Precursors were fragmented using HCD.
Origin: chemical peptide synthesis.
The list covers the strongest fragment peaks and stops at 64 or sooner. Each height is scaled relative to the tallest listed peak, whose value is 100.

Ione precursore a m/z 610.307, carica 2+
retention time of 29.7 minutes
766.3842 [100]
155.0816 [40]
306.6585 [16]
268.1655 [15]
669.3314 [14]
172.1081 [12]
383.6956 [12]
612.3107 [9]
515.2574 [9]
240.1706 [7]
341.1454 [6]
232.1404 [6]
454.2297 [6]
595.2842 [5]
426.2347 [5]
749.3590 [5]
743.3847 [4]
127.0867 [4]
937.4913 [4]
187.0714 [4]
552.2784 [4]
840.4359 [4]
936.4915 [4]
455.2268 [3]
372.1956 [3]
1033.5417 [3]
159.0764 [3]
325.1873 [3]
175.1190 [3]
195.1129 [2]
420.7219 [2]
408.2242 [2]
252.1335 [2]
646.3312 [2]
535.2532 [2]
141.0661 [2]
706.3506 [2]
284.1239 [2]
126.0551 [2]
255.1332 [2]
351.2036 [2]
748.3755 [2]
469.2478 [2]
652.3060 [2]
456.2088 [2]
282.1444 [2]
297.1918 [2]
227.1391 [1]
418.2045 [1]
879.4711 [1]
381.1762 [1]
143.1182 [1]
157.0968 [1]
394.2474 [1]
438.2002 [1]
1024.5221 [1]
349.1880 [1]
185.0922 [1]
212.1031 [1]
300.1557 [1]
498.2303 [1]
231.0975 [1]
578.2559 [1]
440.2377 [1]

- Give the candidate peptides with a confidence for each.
  1) GEPGLPGPPGEGR	high

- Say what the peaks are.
  175.1190 = y1, 232.1404 = y2, 418.2045 = y4, 515.2574 = y5, 612.3107 = y6, 306.6585 = y6^2, 669.3314 = y7, 766.3842 = y8, 383.6956 = y8^2, 879.4711 = y9, 440.2377 = y9^2, 936.4915 = y10, 1033.5417 = y11, 187.0714 = b2, 284.1239 = b3, 341.1454 = b4, 454.2297 = b5, 498.2303 = y5-17, 595.2842 = y6-17, 652.3060 = y7-17, 748.3755 = y8-18, 749.3590 = y8-17, 159.0764 = a2, 426.2347 = a5, 127.0867 = internal-PG-28, 155.0816 = internal-PG, 195.1129 = internal-PP, 252.1335 = internal-PGP, 268.1655 = internal-PGL, 325.1873 = internal-GLPG, 349.1880 = internal-PGPP, 381.1762 = internal-PPGE, 438.2002 = internal-PPGEG, 535.2532 = internal-PGPPGE, 937.4913 = y10 isotope

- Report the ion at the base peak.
  The signal at m/z 766.3842 corresponds to y8, namely the last 8 residues (PGPPGEGR), charge 1+.

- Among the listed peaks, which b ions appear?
  b2, b3, b4 and b5.

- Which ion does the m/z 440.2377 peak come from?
  The peak at m/z 440.2377 is the ion y9^2, which here means the last 9 residues (LPGPPGEGR), charge 2+.

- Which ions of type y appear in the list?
  y1, y2, y4, y5, y6, y7, y8, y9, y10 and y11.